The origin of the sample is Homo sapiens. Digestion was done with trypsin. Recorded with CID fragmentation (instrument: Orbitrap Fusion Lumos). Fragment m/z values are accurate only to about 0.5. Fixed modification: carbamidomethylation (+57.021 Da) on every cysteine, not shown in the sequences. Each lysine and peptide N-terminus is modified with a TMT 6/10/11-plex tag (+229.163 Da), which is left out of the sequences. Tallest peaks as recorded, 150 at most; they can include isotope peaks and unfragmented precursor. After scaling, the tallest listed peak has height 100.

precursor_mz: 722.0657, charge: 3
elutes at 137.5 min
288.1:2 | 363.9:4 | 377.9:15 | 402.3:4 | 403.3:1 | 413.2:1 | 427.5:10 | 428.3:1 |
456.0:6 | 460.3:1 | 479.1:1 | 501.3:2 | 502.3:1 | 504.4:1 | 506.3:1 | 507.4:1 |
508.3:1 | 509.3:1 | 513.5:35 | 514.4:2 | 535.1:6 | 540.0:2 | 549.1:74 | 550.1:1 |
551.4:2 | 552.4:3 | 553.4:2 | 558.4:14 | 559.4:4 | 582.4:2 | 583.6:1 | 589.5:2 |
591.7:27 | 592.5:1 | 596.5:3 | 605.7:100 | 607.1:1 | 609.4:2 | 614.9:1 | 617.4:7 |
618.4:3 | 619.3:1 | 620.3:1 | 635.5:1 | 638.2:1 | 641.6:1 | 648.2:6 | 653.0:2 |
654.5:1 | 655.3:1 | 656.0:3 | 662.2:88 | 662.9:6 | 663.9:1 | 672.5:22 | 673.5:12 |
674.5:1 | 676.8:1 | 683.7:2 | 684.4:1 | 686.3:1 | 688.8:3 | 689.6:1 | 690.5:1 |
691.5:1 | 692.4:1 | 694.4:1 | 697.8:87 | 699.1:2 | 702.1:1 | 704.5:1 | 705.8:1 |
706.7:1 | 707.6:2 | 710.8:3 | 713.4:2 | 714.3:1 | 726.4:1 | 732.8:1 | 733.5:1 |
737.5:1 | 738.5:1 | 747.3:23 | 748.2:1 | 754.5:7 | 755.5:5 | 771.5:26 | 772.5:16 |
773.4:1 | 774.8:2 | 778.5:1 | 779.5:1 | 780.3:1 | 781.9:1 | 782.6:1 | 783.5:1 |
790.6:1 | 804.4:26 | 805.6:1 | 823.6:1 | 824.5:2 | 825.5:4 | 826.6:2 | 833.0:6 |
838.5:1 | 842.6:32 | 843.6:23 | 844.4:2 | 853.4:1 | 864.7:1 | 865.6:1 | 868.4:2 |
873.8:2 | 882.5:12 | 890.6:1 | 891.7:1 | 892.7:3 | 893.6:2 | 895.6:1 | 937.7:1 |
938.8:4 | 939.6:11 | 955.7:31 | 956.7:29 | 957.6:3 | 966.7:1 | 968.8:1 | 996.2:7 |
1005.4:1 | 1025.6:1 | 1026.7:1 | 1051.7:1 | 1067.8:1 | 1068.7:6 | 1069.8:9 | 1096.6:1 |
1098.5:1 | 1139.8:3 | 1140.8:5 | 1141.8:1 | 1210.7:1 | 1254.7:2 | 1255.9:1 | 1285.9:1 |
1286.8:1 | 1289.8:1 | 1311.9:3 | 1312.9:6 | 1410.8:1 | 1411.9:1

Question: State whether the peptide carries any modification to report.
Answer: No, there is none to report.

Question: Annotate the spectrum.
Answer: 402.3 = y3; 501.3 = y4; 558.4 = y5; 672.5 = y6; 771.5 = y7; 842.6 = y8; 955.7 = y9; 1068.7 = y10; 535.1 = y10++; 1139.8 = y11; 1254.7 = y12; 1311.9 = y13; 617.4 = b4; 377.9 = b5++; 427.5 = b6++; 456.0 = b7++; 513.5 = b8++; 549.1 = b9++; 605.7 = b10++; 662.2 = b11++; 697.8 = b12++; 747.3 = b13++; 804.4 = b14++; 596.5 = b10-H2O++; 653.0 = b11-H2O++; 403.3 = y3 M+1; 502.3 = y4 M+1; 559.4 = y5 M+1; 618.4 = b4 M+1; 673.5 = y6 M+1; 772.5 = y7 M+1; 1255.9 = y12 M+1

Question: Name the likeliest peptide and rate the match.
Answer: CGGLHVGDAILAVNGVNLR
Estimated confidence: 99%

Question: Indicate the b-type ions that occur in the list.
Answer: b4, b5, b6, b7, b8, b9, b10, b11, b12, b13 and b14.

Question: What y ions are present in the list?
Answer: y3, y4, y5, y6, y7, y8, y9, y10, y11, y12 and y13.

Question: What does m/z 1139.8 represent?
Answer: m/z 1139.8 = y11; the last 11 residues (AILAVNGVNLR), charge 1+.

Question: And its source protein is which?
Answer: Golgi-associated PDZ and coiled-coil motif-containing protein (GOPC, Q9HD26), residues 327 to 345.